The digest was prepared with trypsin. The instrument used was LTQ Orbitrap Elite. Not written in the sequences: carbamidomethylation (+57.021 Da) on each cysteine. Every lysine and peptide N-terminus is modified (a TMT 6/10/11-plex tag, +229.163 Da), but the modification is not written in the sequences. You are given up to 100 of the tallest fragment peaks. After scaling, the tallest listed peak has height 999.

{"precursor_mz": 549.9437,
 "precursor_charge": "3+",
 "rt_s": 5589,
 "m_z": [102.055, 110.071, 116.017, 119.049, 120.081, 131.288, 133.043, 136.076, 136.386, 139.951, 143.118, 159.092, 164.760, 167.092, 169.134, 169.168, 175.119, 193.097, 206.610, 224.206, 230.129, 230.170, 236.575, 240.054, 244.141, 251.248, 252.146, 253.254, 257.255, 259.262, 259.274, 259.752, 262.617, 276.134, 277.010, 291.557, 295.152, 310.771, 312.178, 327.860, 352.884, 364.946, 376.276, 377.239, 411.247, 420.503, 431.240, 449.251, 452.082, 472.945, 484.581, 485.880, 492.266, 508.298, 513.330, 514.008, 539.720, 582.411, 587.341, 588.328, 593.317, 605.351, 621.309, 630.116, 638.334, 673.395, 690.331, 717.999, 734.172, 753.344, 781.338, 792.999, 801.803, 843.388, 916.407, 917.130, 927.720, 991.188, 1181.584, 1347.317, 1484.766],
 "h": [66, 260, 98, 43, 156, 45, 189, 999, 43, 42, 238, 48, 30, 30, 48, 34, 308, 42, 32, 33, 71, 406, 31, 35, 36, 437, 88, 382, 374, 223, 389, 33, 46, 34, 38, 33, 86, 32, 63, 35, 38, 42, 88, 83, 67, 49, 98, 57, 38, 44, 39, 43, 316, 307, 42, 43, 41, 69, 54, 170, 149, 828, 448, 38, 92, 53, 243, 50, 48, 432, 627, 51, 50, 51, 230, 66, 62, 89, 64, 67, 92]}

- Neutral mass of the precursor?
  First m/z − 1.00728, then × 3: 1646.809 Da.

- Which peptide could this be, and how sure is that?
  * FDECYVPPVHR	very strong, 99%

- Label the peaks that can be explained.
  {"102.06": "imm E", "110.07": "imm H", "120.08": "imm F", "133.04": "imm C(cam)", "136.08": "imm Y", "175.12": "y1", "230.17": "intact tag", "295.15": "y2-17", "312.18": "y2", "377.24": "b1", "411.25": "y3", "431.24": "int PPVH", "492.27": "b2", "508.30": "y4", "588.33": "y5-17", "593.32": "a3", "605.35": "y5", "621.31": "b3", "753.34": "a4", "781.34": "b4"}

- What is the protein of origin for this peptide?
  P-type domain-containing protein (MGAL_10B029140, A0A8B6FWR7), residues 18 to 28.